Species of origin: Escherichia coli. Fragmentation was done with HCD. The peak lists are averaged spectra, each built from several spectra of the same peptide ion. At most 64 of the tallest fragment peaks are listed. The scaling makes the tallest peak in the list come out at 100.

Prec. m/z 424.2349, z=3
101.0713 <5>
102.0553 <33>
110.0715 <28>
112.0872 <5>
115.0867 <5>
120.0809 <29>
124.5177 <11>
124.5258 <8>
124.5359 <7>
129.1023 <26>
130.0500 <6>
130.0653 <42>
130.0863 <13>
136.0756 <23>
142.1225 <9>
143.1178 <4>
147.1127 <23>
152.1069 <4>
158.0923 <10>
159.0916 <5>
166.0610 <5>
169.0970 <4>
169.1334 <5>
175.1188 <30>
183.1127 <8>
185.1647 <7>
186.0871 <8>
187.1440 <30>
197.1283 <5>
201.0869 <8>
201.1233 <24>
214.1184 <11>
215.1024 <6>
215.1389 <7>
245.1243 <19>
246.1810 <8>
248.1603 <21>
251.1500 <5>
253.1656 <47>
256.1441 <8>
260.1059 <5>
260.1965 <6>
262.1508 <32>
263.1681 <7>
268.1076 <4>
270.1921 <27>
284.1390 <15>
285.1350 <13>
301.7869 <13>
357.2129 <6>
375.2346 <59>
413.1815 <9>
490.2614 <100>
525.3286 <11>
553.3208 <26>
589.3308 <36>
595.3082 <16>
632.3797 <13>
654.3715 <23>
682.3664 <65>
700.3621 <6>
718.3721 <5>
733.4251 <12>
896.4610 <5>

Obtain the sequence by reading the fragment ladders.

With a charge of 3+, the precursor at m/z 424.2349 amounts to 1269.683 Da as a neutral molecule.

With water plus a proton (19.018) as the starting point, the y ladder from the C-terminus reads:
y1 175.1188: +156.1010 = R
y2 262.1508: +87.0320 = S
y3 375.2346: +113.0838 = L/I
y4 490.2614: +115.0268 = D
y5 589.3308: +99.0694 = V
y6 718.3721: +129.0413 = E
From the last y ion up to MH+: 552.32 = a gap (residues unknown)

From a start of one proton (1.007), the b ions read from the N-terminal end:
b2 270.1921: +269.1848 = maybe L/I + R; order not shown
b4 553.3208: +283.1287 = maybe P + W; order not shown
b5 682.3664: +129.0456 = E
b7 896.4610: +214.0946 = maybe D + V; order not shown
From the final b ion to the full peptide (MH+, water subtracted): 356.22 = a gap (residues unknown)

The steps fix (269.1848 Da)(283.1287 Da)EVDLSR, where a mass stands for residues that they leave open. Any L could be I.

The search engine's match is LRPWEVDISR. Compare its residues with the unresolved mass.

Gap 269.1848 -> LR (269.185)
Gap 283.1287 -> PW (283.132)
The peptide's calculated mass is 1269.683 Da.

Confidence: 0.99
Fragment matches:
mz,ion
175.1188,y1
262.1508,y2
375.2346,y3
490.2614,y4
589.3308,y5
718.3721,y6
270.1921,b2
553.3208,b4
682.3664,b5
896.4610,b7
158.0923,y1-NH3
245.1243,y2-NH3
700.3621,y6-H2O
253.1656,b2-NH3
525.3286,a4
654.3715,a5
183.1127,int(IS-H2O)
201.1233,int(IS)
215.1024,int(VD)
256.1441,int(PW-CO)
284.1390,int(PW)
413.1815,int(PWE)
102.0553,immonium E
112.0872,immonium R-NH3
159.0916,immonium W